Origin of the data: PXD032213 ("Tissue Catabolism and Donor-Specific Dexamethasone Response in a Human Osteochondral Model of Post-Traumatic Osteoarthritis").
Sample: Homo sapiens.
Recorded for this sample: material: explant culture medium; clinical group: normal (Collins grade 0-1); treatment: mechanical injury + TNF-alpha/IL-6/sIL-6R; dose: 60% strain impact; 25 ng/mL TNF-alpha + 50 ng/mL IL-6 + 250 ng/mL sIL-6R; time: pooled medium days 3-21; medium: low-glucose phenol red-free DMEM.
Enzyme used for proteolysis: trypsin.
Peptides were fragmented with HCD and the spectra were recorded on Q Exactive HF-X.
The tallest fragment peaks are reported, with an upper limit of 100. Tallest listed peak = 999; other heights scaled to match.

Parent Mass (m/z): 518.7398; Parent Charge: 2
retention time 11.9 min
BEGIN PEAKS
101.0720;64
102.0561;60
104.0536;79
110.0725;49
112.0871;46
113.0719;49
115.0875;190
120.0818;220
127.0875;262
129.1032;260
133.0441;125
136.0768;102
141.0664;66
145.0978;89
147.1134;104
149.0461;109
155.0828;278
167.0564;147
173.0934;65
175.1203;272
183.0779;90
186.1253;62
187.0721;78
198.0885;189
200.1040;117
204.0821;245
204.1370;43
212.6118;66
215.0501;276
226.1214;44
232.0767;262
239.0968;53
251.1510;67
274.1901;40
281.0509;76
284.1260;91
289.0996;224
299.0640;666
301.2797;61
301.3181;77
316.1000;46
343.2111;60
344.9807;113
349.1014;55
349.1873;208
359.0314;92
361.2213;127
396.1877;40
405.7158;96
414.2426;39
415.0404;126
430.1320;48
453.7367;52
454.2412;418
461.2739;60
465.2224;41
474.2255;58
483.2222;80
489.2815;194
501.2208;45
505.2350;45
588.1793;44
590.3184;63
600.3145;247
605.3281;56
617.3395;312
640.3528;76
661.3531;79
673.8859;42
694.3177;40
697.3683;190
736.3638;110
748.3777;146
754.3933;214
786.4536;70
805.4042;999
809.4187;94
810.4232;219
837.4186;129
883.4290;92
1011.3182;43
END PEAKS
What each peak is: imm(Q) at 101.0720; imm(M) at 104.0536; imm(R-NH3) at 112.0871; imm(C(cam)) at 133.0441; y1 at 175.1203; a2 at 204.0821; b2 at 232.0767; y2 at 274.1901; b3 at 289.0996; y3-H2O at 343.2111; int C[+57.0215]GM at 349.1014; y3 at 361.2213; y8(2+) at 483.2222; y4 at 489.2815; y5-NH3 at 600.3145; y5 at 617.3395; y6 at 748.3777; y7 at 805.4042
Possible identities:
- AC[+57.0215]GMQQSVR (near certain, 99%)
Molecular formula: C39H69N15O14S2; Precursor error: +5.8 ppm; Explained intensity: 33%; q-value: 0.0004; Neutral mass: 1035.465 Da; Termini: one end was not made by the enzyme; Stretches of unproven order: none